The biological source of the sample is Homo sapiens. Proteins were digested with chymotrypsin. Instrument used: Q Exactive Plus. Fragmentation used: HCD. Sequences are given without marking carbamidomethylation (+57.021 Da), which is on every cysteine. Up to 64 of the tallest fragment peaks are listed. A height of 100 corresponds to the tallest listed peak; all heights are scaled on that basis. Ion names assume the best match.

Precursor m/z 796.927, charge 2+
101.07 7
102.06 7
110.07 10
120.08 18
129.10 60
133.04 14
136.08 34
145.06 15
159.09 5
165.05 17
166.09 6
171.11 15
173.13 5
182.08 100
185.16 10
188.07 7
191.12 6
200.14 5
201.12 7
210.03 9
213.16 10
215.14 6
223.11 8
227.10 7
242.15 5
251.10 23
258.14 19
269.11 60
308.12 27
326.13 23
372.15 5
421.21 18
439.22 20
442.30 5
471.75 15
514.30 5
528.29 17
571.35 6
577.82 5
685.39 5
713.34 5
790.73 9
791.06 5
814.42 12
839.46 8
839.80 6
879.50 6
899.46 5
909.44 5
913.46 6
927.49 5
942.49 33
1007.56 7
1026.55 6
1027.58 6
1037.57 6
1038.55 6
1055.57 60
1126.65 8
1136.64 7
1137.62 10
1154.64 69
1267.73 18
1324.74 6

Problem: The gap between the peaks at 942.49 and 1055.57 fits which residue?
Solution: The gap equals 113.08 and corresponds to leucine or isoleucine (L/I), which has a residue mass of 113.08.

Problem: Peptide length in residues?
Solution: 14 residues in total.

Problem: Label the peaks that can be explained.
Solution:
182.08,y1+
269.11,y2+
326.13,y3+
439.22,y4+
442.30,b4+
571.35,b5+
685.39,b6+
942.49,b8+
471.75,b8++
1055.57,b9+
528.29,b9++
1154.64,b10+
577.82,b10++
1267.73,b11+
1324.74,b12+
251.10,y2-H2O+
308.12,y3-H2O+
421.21,y4-H2O+
1037.57,b9-H2O+
1038.55,b9-NH3+
1136.64,b10-H2O+
1137.62,b10-NH3+
1027.58,a9+
1126.65,a10+
145.06,GS internal
171.11,IG internal
173.13,IS-CO internal
185.16,LV-CO internal
201.12,IS internal
213.16,LV internal
242.15,QL internal
258.14,IGS internal
372.15,NEQ internal
101.07,imm. Q
102.06,imm. E
136.08,imm. Y

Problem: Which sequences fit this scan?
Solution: KISIENEQLVIGSY
ID confidence: very high
Competing matches: n/a